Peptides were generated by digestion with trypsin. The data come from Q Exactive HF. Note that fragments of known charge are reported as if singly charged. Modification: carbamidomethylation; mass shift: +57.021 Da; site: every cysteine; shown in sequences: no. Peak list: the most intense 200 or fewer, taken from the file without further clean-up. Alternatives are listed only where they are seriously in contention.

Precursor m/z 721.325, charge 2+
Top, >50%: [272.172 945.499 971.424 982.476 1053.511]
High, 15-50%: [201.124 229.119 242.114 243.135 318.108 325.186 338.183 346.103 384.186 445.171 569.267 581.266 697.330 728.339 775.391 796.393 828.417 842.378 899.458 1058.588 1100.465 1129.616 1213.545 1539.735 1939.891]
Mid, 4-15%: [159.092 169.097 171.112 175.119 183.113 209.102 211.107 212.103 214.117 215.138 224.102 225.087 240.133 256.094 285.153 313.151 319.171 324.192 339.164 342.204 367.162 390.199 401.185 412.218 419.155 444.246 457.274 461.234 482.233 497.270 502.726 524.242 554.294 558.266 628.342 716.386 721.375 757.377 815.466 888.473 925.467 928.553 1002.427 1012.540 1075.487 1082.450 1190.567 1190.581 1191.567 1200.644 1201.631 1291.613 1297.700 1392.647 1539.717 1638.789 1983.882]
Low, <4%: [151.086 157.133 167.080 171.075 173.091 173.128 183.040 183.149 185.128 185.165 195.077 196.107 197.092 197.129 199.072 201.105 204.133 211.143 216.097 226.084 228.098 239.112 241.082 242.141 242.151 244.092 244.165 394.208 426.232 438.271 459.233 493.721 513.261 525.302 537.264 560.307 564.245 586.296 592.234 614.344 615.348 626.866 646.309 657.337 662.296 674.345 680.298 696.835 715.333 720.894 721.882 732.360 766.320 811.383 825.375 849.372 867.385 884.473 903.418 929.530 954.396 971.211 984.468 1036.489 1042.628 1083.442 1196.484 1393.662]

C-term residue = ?
R = arginine.

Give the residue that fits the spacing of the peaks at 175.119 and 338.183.
The gap amounts to 163.064; the matching residue is tyrosine (Y) at residue mass 163.063.

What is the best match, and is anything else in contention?
EVLEENFGGEYR (fairly high)

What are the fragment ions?
175.119 y1
201.124 a2
211.107 b2-H2O
226.084 int GGE-H2O
229.119 b2
244.092 int GGE
324.192 b3-H2O
338.183 y2
342.204 b3
524.242 y4
564.245 y5-NH3
581.266 y5
728.339 y6
842.378 y7
954.396 y8-NH3
971.424 y8
1082.450 y9-H2O
1100.465 y9
1213.545 y10

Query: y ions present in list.
y1, y2, y4, y5, y6, y7, y8, y9 and y10.

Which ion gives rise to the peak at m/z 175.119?
The identity of the m/z 175.119 peak is y1: the last residue (R), charge 1+.

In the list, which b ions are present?
b2 and b3.

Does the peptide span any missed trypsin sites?
No missed sites.